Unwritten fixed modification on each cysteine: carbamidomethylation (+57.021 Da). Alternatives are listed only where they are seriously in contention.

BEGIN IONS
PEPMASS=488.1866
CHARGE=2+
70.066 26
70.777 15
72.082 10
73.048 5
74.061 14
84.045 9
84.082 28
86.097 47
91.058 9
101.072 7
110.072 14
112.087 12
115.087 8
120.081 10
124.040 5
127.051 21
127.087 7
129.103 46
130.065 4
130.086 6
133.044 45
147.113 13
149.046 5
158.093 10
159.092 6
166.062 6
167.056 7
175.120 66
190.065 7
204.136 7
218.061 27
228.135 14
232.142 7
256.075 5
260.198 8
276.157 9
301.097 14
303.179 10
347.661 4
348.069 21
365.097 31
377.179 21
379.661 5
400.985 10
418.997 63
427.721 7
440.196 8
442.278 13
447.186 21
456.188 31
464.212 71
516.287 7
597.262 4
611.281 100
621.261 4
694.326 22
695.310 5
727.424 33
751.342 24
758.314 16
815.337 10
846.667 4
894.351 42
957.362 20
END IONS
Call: CGM[+15.9949]FSSDR
Confidence: 0.99
Not ruled out: none found
Mods: oxidation on M3
Precursor mass error: +0.0 ppm
Share of listed intensity explained: 45%
Cleavages seen: 6 of 7
Peak assignments: {"611.281": "y5", "464.212": "y4", "175.120": "y1", "133.044": "a1", "456.188": "p-CH4SO++", "365.097": "b3", "218.061": "b2", "751.342": "y7-CH4SO", "377.179": "y3", "447.186": "y4-NH3", "758.314": "y6", "301.097": "b3-CH4SO", "112.087": "imm R-NH3", "158.093": "y1-NH3", "815.337": "y7", "120.081": "imm F", "190.065": "a2", "379.661": "y6++", "347.661": "y6-CH4SO++"}

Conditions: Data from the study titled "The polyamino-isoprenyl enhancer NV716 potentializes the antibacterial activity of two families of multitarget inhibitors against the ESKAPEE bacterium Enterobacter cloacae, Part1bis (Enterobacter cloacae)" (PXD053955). The material is from Enterobacter cloacae. The sample: strain: ATCC 23355; material: cell lysate; extract: streptavidin enrichment of click-labelled proteins. For digestion, trypsin was used. MS used: Q Exactive Plus. The peak lists were processed by MaxQuant, which moves fragments of known charge to their 1+ m/z.